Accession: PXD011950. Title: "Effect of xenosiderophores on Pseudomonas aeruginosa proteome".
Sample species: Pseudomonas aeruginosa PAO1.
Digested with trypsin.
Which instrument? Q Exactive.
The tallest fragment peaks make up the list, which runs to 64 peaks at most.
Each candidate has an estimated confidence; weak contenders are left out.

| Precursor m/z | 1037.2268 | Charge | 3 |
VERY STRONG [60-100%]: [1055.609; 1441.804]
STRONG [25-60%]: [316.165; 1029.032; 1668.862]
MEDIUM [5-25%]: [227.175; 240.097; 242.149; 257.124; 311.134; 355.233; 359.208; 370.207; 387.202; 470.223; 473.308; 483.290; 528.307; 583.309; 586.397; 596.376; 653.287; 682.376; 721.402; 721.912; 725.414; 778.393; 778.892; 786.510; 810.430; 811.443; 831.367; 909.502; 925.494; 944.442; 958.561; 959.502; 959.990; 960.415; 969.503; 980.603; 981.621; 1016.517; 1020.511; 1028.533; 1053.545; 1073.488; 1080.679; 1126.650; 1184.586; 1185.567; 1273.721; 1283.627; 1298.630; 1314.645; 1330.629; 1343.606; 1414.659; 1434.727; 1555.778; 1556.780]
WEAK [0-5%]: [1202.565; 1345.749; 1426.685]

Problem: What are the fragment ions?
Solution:
  473.308 y4
  586.397 y5 +I
  786.510 y7 +TV
  958.561 y9 +GD
  1055.609 y10 +P
  528.307 y10++
  1126.650 y11 +A
  1273.721 y12 +F
  1441.804 y14 +PA
  721.402 y14++
  227.175 b2 +II
  355.233 b3 +Q
  483.290 b4 +Q
  596.376 b5 +I
  725.414 b6 +E
  925.494 b8 +AE
  1053.545 b9 +Q
  1184.586 b10 +M
  1298.630 b11 +N
  1555.778 b13 +KE
  778.393 b13++
  1668.862 b14 +I
  242.149 internal-IQ
  257.124 internal-QQ
  316.165 internal-PAF
  370.207 internal-IQQ
  387.202 internal-PAFA
  470.223 internal-PGDTV
  583.309 internal-PGDTVI
  1556.780 b13 isotope

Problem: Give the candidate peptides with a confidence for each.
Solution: IIQQIEAEQMNKEIPAFAPGDTVIVQVK
Assignment confidence: 99%

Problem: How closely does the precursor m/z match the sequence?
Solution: With a calculated m/z of 1037.2249, the error comes to +1.8 ppm.

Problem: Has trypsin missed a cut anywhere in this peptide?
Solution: missed=1; after K12.

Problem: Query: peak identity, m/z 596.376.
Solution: For m/z 596.376, the assignment is b5: the first 5 residues (IIQQI), charge 1+.

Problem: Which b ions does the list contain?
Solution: b2, b3, b4, b5, b6, b8, b9, b10, b11, b13 and b14.